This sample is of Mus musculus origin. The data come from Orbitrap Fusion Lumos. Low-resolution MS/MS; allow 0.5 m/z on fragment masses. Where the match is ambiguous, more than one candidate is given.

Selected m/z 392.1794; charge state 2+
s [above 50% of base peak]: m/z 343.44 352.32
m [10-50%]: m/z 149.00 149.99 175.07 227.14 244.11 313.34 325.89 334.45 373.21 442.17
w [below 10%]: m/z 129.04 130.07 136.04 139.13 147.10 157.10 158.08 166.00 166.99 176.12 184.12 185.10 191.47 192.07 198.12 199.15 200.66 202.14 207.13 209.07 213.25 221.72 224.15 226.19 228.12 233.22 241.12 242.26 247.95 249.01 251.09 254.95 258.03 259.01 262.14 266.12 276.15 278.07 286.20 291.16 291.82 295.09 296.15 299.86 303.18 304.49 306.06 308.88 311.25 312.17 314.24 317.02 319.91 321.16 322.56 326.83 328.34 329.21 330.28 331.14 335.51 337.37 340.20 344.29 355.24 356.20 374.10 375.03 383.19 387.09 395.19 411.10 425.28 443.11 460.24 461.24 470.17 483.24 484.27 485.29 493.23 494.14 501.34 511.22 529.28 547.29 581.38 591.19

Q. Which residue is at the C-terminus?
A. R (arginine).

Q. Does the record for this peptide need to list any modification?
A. Yes, it is modified: phosphorylation on S7.

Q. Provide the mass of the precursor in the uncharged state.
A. That works out to 782.344 Da: (m/z − 1.00728) × 2.

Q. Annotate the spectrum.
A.
y_1 +R 175.07
b_6 442.17
y_1-NH3 158.08
y_2-H3PO4 244.11
b_7-H3PO4 511.22
precursor-H3PO4^2 343.44
b_6+i 443.11

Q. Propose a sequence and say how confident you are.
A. GGGAKAS[Phospho]R (confidence 0.99)

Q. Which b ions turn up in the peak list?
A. b6.

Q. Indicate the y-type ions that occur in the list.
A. y1.

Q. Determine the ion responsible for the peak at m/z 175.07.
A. It is y_1 at m/z 175.07: the last residue (R), charge 1+.

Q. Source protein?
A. Alpha-2A adrenergic receptor (Adra2a, Q01338), residues 369 to 376.